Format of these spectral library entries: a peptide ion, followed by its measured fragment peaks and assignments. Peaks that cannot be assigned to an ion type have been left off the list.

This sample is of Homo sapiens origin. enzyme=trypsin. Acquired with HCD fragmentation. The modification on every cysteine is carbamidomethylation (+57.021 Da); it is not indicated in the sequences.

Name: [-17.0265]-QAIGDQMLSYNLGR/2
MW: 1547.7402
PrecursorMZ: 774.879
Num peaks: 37
136.076 107 Y immonium
173.056 40 GD internal
175.119 91 y1
215.115 24 y2-NH3
232.141 319 y2
244.093 49 DQ internal
260.108 21 QM internal
268.167 88 a3
286.140 234 IGD internal
296.162 149 b3
301.115 158 GDQ internal
345.229 134 y3
353.183 96 b4
414.199 133 IGDQ internal
432.157 27 GDQM internal
442.241 23 y4-NH3
459.269 350 y4
468.210 219 b5
532.277 21 y9-H2O++
578.255 54 b6-H2O
596.269 358 b6
605.301 21 y5-NH3
622.333 388 y5
692.344 40 y6-NH3
709.367 999 y6
727.310 585 b7
804.443 28 y7-H2O
805.430 40 y7-NH3
822.451 600 y7
840.398 53 b8
936.470 24 y8-NH3
953.491 304 y8
1064.530 31 y9-NH3
1081.549 73 y9
1196.587 27 y10
1253.603 28 y11
1317.612 34 b12
Probability: 98%

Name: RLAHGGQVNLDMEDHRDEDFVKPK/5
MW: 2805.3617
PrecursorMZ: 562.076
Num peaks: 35
101.071 99 Q immonium
102.055 131 E immonium
104.053 194 M immonium
110.071 325 H immonium
120.080 192 F immonium
129.102 698 y1-H2O
147.112 151 y1
226.153 251 y2-H2O
239.647 153 b4++
244.164 602 y2
268.159 103 b5++
341.228 191 b3
360.697 741 b7++
372.259 111 y3
410.230 492 b8++
467.252 999 b9++
478.289 183 b4
523.795 216 b10++
549.254 199 y13+++
558.474 209 parent-H2O^5
558.674 337 parent-NH3^5
558.874 422 parent-NH3^5 isotope
559.074 202 parent-NH3^5 2nd isotope
559.273 191 parent-NH3^5 3rd isotope
572.794 159 b11-NH3++
581.307 671 b11++
592.337 146 b6
618.392 106 y5
635.826 244 y10++
693.339 147 y11++
720.385 170 b7
757.863 173 y12++
758.363 242 y12++ isotope
823.380 248 y13++
880.895 266 y14++
Probability: 99%

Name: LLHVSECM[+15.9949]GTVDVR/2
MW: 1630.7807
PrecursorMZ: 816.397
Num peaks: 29
110.071 351 H immonium
158.092 29 y1-NH3
175.119 159 y1
199.181 82 a2
209.140 276 HV-CO internal
237.135 291 HV internal
251.150 100 LH internal
274.187 999 y2
346.224 115 b3-H2O
350.218 56 LHV internal
364.234 872 b3
389.214 37 y3
435.307 37 a4
463.302 123 b4
646.352 69 y6
671.313 42 y12-CH4SO++
703.315 59 y12++
729.388 36 y7-CH4SO
889.421 77 y8-CH4SO
953.418 47 y8
1018.465 89 y9-CH4SO
1082.462 31 y9
1105.493 568 y10-CH4SO
1151.478 33 y10-H2O
1169.492 263 y10
1204.562 304 y11-CH4SO
1268.559 151 y11
1341.625 36 y12-CH4SO
1405.620 25 y12
Probability: 99%

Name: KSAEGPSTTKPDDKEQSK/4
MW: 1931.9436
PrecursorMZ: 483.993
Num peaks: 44
127.086 40 GP-CO internal
129.102 999 y1-H2O
130.086 88 y1-NH3
131.082 201 SA-CO internal
147.113 83 y1
155.081 42 GP internal
159.077 110 SA internal
173.092 35 y3-NH3++
185.092 31 PS internal
201.087 51 AE internal
212.140 66 TK-H2O internal
213.087 45 PD internal
216.134 60 b2
230.150 151 TK internal
234.145 110 y2
269.160 35 b3-H2O
287.171 35 b3
288.119 32 SAE internal
327.130 34 EQS-H2O internal
328.114 33 PDD internal
341.182 39 KPD internal
344.194 71 y3-H2O
345.141 48 EQS internal
345.177 41 y3-NH3
362.203 68 y3
367.688 66 y6++
398.202 36 b4-H2O
416.214 47 b4
455.224 152 y12+++
456.208 100 b5-NH3
473.236 378 b5
473.727 38 y8++
491.246 117 y4
537.774 40 y9++
619.341 76 y5
682.338 56 y12++
713.308 49 PDDKEQ internal
734.369 75 y6
759.374 41 y14++
849.399 52 y7
928.440 74 y8-H2O
929.419 45 y8-NH3
946.448 461 y8
1074.544 37 y9
Probability: 99%

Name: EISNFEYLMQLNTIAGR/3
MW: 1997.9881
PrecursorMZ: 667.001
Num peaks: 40
101.071 211 Q immonium
102.055 100 a1
104.053 603 M immonium
120.080 548 F immonium
129.065 117 AG internal
136.075 532 Y immonium
158.091 98 y1-NH3
175.118 130 y1
202.081 158 SN internal
215.138 553 a2
225.122 97 b2-H2O
232.111 198 MQ-CO internal
232.138 177 y2
243.132 124 b2
260.105 297 MQ internal
277.117 151 FE internal
277.153 87 YL internal
303.176 401 y3
312.154 89 b3-H2O
349.149 93 SNF internal
416.259 290 y4
478.189 93 SNFE internal
517.307 362 y5
573.263 259 b5-H2O
591.272 89 b5
613.341 120 y6-H2O
614.323 159 y6-NH3
631.349 999 y6
702.302 196 b6-H2O
703.296 98 b6-NH3
720.316 105 b6
744.433 650 y7
865.365 124 b7-H2O
866.360 128 b7-NH3
872.491 474 y8
883.379 154 b7
979.444 130 b8-NH3
996.464 188 b8
1003.532 326 y9
1116.605 91 y10
Probability: 99%